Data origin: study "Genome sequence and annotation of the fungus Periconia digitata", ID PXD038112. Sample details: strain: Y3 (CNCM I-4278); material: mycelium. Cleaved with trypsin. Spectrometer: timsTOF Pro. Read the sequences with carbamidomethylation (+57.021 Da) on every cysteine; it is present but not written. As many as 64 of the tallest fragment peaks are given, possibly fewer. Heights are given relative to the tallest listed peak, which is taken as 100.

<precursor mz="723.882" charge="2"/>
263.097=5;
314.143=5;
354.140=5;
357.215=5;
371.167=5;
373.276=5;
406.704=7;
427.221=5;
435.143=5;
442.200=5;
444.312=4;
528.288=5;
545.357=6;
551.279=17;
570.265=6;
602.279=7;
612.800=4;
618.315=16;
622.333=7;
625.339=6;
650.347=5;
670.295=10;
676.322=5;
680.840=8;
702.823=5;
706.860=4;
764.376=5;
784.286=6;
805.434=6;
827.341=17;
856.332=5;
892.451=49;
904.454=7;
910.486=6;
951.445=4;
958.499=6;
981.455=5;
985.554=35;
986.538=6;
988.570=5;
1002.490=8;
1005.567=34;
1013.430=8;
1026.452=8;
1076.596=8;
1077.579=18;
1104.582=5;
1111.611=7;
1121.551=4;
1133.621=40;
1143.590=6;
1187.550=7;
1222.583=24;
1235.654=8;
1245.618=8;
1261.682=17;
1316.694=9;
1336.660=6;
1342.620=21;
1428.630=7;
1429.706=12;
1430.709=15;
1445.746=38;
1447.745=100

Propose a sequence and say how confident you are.
ANQGAISEMTALLK
Assignment confidence: secure

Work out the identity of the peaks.
314.143: b3, 354.140: b4-NH3, 371.167: b4, 373.276: y3, 442.200: b5, 444.312: y4, 545.357: y5, 622.333: y12-H2O²⁺, 805.434: y7, 1005.567: y9, 1076.596: y10, 1133.621: y11, 1187.550: b12, 1261.682: y12

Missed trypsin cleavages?
Missed cleavages: none.

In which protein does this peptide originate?
Exocyst complex protein EXO70 (PDIGIT_LOCUS219, A0A9W4U1B2), residues 125 to 138.

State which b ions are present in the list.
b3, b4, b5 and b12.